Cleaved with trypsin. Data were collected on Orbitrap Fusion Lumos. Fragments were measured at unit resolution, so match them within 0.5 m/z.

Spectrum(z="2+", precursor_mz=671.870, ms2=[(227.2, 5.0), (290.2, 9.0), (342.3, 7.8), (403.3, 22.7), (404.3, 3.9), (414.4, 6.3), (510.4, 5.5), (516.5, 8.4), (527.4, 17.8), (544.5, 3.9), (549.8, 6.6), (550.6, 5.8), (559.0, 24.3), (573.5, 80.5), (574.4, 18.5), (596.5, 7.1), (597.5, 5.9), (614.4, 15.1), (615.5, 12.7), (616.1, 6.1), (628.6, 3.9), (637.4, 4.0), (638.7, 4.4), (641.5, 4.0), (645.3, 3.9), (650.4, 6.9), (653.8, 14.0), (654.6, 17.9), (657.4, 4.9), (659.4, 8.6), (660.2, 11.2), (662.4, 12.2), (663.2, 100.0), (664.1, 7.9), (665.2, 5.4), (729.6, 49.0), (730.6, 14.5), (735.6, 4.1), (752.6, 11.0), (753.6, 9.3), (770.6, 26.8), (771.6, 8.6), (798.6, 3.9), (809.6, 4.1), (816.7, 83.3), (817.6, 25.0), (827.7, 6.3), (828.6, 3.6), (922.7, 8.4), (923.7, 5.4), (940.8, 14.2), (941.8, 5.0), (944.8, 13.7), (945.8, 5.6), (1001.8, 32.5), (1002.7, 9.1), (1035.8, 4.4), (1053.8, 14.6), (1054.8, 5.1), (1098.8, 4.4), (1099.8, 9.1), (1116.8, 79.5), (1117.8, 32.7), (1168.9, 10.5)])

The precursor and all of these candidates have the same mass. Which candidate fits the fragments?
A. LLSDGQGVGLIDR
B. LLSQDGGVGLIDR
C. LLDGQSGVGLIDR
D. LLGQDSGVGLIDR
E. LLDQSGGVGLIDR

C
Compare the matched b and y ions: 15 for A, 15 for B, 20 for C, 17 for D and 17 for E.

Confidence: high, 99%
Peak identities: 290.2 is y2 +DR, 403.3 is y3 +I, 516.5 is y4 +L, 573.5 is y5 +G, 729.6 is y7 +GV, 816.7 is y8 +S, 944.8 is y9 +Q, 1001.8 is y10 +G, 1116.8 is y11 +D, 559.0 is y11++, 227.2 is b2 +LL, 342.3 is b3 +D, 527.4 is b5 +GQ, 614.4 is b6 +S, 770.6 is b8 +GV, 827.7 is b9 +G, 940.8 is b10 +L, 1053.8 is b11 +I, 1168.9 is b12 +D, 798.6 is y8-H2O, 1098.8 is y11-H2O, 1099.8 is y11-NH3, 510.4 is b5-NH3, 596.5 is b6-H2O, 752.6 is b8-H2O, 809.6 is b9-H2O, 922.7 is b10-H2O, 1035.8 is b11-H2O, 654.6 is y6-H2O or b7-NH3, 663.2 is p-H2O++, 404.3 is y3 13C, 574.4 is y5 13C, 730.6 is y7 13C, 771.6 is b8 13C, 817.6 is y8 13C, 828.6 is b9 13C, 941.8 is b10 13C, 945.8 is y9 13C, 1002.7 is y10 13C, 1054.8 is b11 13C, 1117.8 is y11 13C